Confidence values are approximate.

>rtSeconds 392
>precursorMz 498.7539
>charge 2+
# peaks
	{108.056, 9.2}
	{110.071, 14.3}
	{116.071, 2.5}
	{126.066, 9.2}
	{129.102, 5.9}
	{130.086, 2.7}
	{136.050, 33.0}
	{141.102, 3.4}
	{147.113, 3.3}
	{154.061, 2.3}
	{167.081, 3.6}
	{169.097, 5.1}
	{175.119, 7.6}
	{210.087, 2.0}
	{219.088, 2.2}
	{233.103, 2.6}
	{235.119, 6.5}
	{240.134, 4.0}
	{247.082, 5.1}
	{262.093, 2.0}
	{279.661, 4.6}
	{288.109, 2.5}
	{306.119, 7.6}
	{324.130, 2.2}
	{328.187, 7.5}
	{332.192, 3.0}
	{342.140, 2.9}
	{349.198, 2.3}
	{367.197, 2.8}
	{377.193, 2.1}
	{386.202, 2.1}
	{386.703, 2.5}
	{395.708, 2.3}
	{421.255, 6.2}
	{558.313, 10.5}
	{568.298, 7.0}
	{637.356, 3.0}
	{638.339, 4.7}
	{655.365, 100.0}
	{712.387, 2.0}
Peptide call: STH[Oxidation]PHFVR (confidence 0.70) or something unlisted (confidence 0.30)
Observed mass: 995.493 Da
Identified fragments: 110.071 is immonium H, 175.119 is y1, 235.119 is int PH, 279.661 is y4 2+, 324.130 is b3-H2O, 328.187 is y5 2+, 342.140 is b3, 421.255 is y3, 558.313 is y4, 638.339 is y5-NH3, 655.365 is y5

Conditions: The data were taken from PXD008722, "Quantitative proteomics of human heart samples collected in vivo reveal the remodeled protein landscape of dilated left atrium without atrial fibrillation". This sample is of Homo sapiens origin. The sample: material: right atrium biopsy; clinical group: mitral valve regurgitation; fraction: 4. Protein digestion was performed with trypsin. These are HCD spectra acquired on Q Exactive.